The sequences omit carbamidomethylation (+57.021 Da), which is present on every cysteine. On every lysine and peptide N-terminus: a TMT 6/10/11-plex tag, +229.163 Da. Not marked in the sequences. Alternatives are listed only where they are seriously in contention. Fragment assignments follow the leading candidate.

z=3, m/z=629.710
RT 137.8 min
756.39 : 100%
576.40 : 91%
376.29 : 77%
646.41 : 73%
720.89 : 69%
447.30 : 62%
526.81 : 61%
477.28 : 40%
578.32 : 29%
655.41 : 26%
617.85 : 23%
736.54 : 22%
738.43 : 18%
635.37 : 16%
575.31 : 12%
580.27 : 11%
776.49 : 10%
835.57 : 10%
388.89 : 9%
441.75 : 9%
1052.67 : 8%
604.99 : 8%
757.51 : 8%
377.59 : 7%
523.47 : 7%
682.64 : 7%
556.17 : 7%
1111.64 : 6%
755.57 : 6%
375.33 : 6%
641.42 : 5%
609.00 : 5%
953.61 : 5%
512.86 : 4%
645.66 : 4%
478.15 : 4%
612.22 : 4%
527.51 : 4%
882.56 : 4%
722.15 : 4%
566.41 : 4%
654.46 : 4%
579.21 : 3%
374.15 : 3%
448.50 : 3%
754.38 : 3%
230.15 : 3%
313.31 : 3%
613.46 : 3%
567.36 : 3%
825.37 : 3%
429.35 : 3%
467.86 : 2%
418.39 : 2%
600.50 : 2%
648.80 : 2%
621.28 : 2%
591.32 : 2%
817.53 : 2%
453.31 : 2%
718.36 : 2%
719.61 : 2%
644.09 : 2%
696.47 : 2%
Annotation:
376.29,y1
429.35,y2-H2O
441.75,b6++
447.30,y2
467.86,y7++
477.28,b7++
526.81,b8++
576.40,b9++
578.32,y3
579.21,y3 13C
617.85,b10-H2O++
635.37,y4
641.42,b4
646.41,b11-H2O++
655.41,b11++
720.89,b12++
736.54,y5 or b5-H2O
754.38,b5
756.39,b13++
817.53,y6-H2O
835.57,y6
882.56,b6
953.61,b7
1052.67,b8
Hits:
* SNPILQAVVTGMAK	very high, 99%
Mods: only the fixed ones | Monoisotopic mass: 1886.1065 Da | Matched intensity: 79% | Protein match: Importin subunit beta-1 (PAPYR_1451, A0ABQ8USY4) | Residues: 169-182 | Species: Paratrimastix pyriformis | Observed mass: 1886.108 Da | Order taken from the database: S1-I4

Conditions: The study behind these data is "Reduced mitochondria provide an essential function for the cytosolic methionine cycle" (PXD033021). Species: Paratrimastix pyriformis. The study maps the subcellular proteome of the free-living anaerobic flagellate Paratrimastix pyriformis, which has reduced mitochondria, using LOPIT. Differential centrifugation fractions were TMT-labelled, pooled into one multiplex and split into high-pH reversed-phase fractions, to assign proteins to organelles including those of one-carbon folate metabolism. The sample: material: cells; tmt channels: differential centrifugation subcellular fractions (LOPIT). Proteins were proteolysed with trypsin. Instrument = Orbitrap Fusion; fragmentation = CID. Fragments were measured at unit resolution, so match them within 0.5 m/z.